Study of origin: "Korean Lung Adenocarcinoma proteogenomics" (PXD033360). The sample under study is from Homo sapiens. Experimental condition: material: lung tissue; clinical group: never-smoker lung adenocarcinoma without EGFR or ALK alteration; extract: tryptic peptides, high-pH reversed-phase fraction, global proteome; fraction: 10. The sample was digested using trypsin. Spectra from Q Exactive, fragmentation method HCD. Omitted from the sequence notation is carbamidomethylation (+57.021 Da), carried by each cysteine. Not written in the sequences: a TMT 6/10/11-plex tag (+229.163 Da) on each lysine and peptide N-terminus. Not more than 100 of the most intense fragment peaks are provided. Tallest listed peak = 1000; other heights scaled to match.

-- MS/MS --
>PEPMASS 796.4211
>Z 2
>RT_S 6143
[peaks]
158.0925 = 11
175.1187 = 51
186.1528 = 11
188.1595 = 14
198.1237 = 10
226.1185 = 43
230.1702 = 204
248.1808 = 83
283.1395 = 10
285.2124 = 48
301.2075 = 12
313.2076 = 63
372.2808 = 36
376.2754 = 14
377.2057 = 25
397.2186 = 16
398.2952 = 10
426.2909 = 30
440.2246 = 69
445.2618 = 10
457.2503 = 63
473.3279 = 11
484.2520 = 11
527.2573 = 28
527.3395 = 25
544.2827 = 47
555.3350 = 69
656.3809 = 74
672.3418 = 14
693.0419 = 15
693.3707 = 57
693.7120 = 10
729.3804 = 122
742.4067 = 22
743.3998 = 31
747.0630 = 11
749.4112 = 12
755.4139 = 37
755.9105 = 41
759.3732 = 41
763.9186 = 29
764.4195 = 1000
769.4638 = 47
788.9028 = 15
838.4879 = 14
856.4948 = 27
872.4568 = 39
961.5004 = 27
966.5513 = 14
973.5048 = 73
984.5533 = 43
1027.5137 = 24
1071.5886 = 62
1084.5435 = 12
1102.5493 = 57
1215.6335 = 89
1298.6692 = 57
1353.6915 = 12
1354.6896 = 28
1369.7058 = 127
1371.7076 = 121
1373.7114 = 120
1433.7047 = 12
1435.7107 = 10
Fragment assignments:
175.1187  y1 +R
457.2503  y4 +PQG
544.2827  y5 +S
672.3418  y6 +Q
759.3732  y7 +S
872.4568  y8 +L
973.5048  y9 +T
1102.5493  y10 +E
1215.6335  y11 +L
377.2057  b1 +M[Oxidation]
158.0925  y1-NH3
440.2246  y4-NH3
527.2573  y5-NH3
1084.5435  y10-H2O
426.2909  b2-CH4SO
555.3350  b3-CH4SO
656.3809  b4-CH4SO
769.4638  b5-CH4SO
856.4948  b6-CH4SO
984.5533  b7-CH4SO
1071.5886  b8-CH4SO
764.4195  parent-CH4SO²⁺
230.1702  intact tag
Proposed peptides:
1. M[Oxidation]LETLSQSPQGR (confidence 0.99)
Modifications: oxidation on M1
Elemental formula: C63[13C]4H115N18[15N]O23S
Calculated monoisotopic mass: 1590.8238 Da
Precursor mass error: +2.4 ppm
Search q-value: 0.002
Protein's organism: Homo sapiens
Specificity: one end was not made by the enzyme
Order not fixed by the main ion series: P9-G11